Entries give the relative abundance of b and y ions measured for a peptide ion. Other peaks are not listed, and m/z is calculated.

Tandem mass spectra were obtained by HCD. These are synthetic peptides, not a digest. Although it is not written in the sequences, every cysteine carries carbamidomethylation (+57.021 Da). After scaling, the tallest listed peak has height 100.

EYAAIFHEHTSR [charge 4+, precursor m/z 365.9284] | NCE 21
457.217=100 (y7++) | 513.759=62 (y8++) | 390.200=52 (y10+++) | 366.521=43 (y9+++) | 383.683=37 (y6++) | 342.842=33 (y8+++) | 549.278=29 (y9++) | 629.300=9 (y5)
363.199=6 (y3) | 500.258=6 (y4) | 305.147=5 (y7+++) | 584.797=4 (y10++) | 262.151=2 (y2) | 444.555=2 (y11+++) | 766.359=2 (y6) | 315.154=2 (y5++)
175.119=1 (y1) | 256.125=1 (y6+++) | 182.103=1 (y3++) | 250.632=1 (y4++) | 435.187=1 (b4) | 913.427=1 (y7) | 293.113=1 (b2) | 364.150=1 (b3)
548.271=1 (b5)

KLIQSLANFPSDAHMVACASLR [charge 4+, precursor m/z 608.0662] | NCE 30
707.832=100 (y13++) | 868.525=23 (b8) | 659.306=19 (y12++) | 472.224=18 (y13+++) | 677.340=16 (y6) | 776.408=13 (y7) | 907.449=11 (y8) | 781.366=10 (y14++)
754.482=10 (b7) | 570.361=10 (b5) | 683.445=10 (b6) | 608.654=9 (b17+++) | 508.300=8 (b9++) | 558.276=7 (y10++) | 606.303=7 (y5) | 838.388=6 (y15++)
522.758=5 (y9++) | 446.272=5 (y4) | 615.790=5 (y11++) | 1044.508=4 (y9) | 1015.594=4 (b9) | 175.119=4 (y1) | 873.906=3 (y16++) | 355.270=3 (b3)
483.329=3 (b4) | 521.247=2 (y14+++) | 375.235=2 (y3) | 377.745=2 (b7++) | 1115.545=1 (y10) | 434.766=1 (b8++) | 242.186=1 (b2) | 288.203=1 (y2)
342.226=1 (b6++)

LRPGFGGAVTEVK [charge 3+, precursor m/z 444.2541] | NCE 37
476.271=100 (y4) | 246.181=84 (y2) | 147.113=66 (y1) | 685.378=62 (b7) | 424.267=47 (b4) | 575.340=43 (y5) | 270.192=42 (b2) | 756.415=29 (b8)
571.335=18 (b5) | 628.357=18 (b6) | 314.682=17 (b6++) | 375.224=16 (y3) | 343.193=13 (b7++) | 760.420=12 (y8) | 646.377=10 (y6) | 703.398=10 (y7)
288.174=3 (y5++) | 378.711=2 (b8++) | 964.510=2 (y10) | 212.637=2 (b4++) | 286.171=2 (b5++) | 609.336=2 (y12++)

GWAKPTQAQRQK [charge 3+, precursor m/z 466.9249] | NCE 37
478.767=100 (y8++) | 956.527=78 (y8) | 244.108=61 (b2) | 859.474=48 (y7) | 630.368=47 (y5) | 147.113=40 (y1) | 758.427=30 (y6) | 559.331=28 (y4)
542.815=18 (y9++) | 578.333=13 (y10++)

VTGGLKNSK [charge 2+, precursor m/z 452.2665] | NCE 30
402.732=100 (y8++) | 703.410=91 (y7) | 804.457=46 (y8) | 352.208=38 (y7++) | 201.123=33 (b2) | 147.113=14 (y1) | 348.188=12 (y3) | 646.388=11 (y6)
476.283=11 (y4) | 234.145=5 (y2) | 589.367=5 (y5) | 323.698=4 (y6++) | 258.145=1 (b3) | 315.166=1 (b4)